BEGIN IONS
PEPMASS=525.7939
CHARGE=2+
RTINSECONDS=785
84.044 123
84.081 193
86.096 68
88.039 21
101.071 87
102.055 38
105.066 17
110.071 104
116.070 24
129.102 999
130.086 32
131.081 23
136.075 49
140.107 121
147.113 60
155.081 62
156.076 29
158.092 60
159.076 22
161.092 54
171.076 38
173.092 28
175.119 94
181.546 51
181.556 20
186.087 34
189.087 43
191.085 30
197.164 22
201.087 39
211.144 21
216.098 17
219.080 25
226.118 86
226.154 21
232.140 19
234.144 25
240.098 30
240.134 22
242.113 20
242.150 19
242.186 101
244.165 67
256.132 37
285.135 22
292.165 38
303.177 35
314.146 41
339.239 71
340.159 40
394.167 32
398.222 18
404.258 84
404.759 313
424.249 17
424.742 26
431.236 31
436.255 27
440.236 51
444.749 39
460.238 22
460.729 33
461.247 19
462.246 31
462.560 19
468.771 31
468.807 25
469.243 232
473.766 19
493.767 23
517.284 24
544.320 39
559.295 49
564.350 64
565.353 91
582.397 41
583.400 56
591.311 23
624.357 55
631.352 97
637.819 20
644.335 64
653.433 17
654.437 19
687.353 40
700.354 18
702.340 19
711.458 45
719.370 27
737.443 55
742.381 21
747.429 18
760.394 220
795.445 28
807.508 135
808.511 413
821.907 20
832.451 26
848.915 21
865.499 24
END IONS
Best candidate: NAQLK[Propionyl]HAGR, 0.40 / other, 0.60
Fragment assignments: [(84.044, "Q-NH3 immonium"), (110.071, "H immonium"), (175.119, "y1"), (101.071, "Q immonium"), (86.096, "L/I immonium"), (158.092, "a2"), (624.357, "y5"), (737.443, "y6"), (440.236, "y4"), (314.146, "b3"), (303.177, "y3"), (186.087, "b2"), (468.771, "y8^2"), (424.742, "y7-NH3^2"), (517.284, "precursor-NH3^2"), (865.499, "y7"), (232.140, "y2")]

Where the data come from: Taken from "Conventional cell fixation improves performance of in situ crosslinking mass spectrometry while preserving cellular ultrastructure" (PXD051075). The study covers Escherichia coli and Homo sapiens. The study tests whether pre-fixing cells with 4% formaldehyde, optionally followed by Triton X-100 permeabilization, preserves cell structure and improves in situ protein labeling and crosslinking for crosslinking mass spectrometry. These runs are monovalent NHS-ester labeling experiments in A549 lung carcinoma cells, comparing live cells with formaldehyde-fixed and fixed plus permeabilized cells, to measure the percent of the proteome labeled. Sample details: strain: A549; material: cells; treatment: 4% formaldehyde fixation; dose: 1 mM labeling reagent; time: 30 min labeling; medium: Ham's F-12K with 10% FBS. The peptides come from proteins digested with trypsin. MS/MS on Orbitrap Eclipse, fragmentation by HCD.